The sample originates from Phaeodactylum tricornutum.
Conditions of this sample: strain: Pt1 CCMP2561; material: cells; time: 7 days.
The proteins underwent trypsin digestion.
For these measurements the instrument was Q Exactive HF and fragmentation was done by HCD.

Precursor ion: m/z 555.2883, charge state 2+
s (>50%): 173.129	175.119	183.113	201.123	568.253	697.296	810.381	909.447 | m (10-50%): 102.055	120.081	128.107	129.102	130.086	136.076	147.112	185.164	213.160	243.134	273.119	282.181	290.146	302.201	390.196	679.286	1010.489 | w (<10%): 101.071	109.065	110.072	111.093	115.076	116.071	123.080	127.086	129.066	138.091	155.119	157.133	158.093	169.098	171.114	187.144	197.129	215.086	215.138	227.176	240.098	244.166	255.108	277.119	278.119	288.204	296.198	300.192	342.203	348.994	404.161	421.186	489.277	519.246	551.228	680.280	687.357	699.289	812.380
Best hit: VTVIEFMDR
Reliability: near certain, 99%
Could also be: none
PTMs: none; Calculated monoisotopic mass: 1108.5587 Da; Precursor error: +3.0 ppm; Protein: Dihydrolipoyl dehydrogenase (DLDH, B7FVM3); Location: 233-241; Neutral mass: 1108.562 Da; Order not shown by the fragments: none
Peaks accounted for:
173.129 a2+
175.119 y1+
810.381 y6+
568.253 y4+
697.296 y5+
909.447 y7+
201.123 b2+
183.113 b2-H2O+
120.081 imm F
282.181 b3-H2O+
185.164 int. VI-CO
1010.489 y8+
243.134 int. IE
273.119 y2-NH3+
679.286 y5-H2O+
213.160 int. VI
290.146 y2+
102.055 imm E
158.093 y1-NH3+
551.228 y4-NH3+
404.161 y3-NH3+
277.119 int. EF
421.186 y3+
300.192 b3+
342.203 int. VIE
215.138 int. IE-CO